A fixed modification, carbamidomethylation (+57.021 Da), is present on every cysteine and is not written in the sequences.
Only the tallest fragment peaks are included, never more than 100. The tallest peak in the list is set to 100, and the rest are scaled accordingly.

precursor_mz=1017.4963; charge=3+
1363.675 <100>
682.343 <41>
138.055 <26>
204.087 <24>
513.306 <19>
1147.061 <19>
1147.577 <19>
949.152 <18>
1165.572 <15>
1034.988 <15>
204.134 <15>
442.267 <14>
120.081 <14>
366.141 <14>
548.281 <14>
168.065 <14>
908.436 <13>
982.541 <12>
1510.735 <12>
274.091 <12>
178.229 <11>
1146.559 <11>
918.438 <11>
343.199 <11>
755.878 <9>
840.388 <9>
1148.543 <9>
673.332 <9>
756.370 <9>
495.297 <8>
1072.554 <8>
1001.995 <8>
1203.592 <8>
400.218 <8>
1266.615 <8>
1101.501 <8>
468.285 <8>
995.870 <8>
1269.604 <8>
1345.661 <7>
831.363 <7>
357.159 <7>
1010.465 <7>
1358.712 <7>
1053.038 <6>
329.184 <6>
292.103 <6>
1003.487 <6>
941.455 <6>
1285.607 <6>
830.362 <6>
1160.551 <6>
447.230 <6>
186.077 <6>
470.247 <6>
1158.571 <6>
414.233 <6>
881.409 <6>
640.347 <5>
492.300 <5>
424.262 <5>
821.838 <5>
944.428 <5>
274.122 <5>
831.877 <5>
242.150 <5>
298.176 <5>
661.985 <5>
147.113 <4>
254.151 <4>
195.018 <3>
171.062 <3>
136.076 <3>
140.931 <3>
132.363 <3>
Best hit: LSAAVAPVCLPSADTSFPTGSLCTVTGWGK
Assignment confidence: very likely, 90%
Other contenders: none found
PTMs: only the fixed ones | Formula: C134H212N34O43S2 | Monoisotopic mass: 3049.4889 Da | Precursor mass error: -7.1 ppm | Matched intensity: 54% | Backbone bonds with an ion: 13 of 29 | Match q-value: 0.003 | Residues the ladder does not order: L1-A4, P7-L10, P11-S16, G20-L22, C23-V25, G27-W28
Peak labels: 1363.675 y13; 682.343 y13^2; 513.306 b6; 1147.577 y11-H2O; 1165.572 y11; 1034.988 y20^2; 204.134 y2; 442.267 b5; 120.081 imm(F); 548.281 y5; 908.436 y8; 982.541 b10; 1510.735 y14; 343.199 b4; 755.878 y14^2; 1148.543 y11-NH3; 673.332 y13-H2O^2; 495.297 b6-H2O; 1266.615 y12; 1269.604 y24^2; 1345.661 y13-H2O; 357.159 internal-PVC; 329.184 internal-SAAV; 1003.487 y9-H2O; 447.230 y4; 470.247 internal-PVCL; 424.262 b5-H2O; 274.122 internal-CL; 242.150 internal-AAV; 298.176 internal-LPS; 147.113 y1; 254.151 b3-H2O

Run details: Proteins were digested with trypsin. Note that the data were acquired on Orbitrap Fusion Lumos with HCD fragmentation.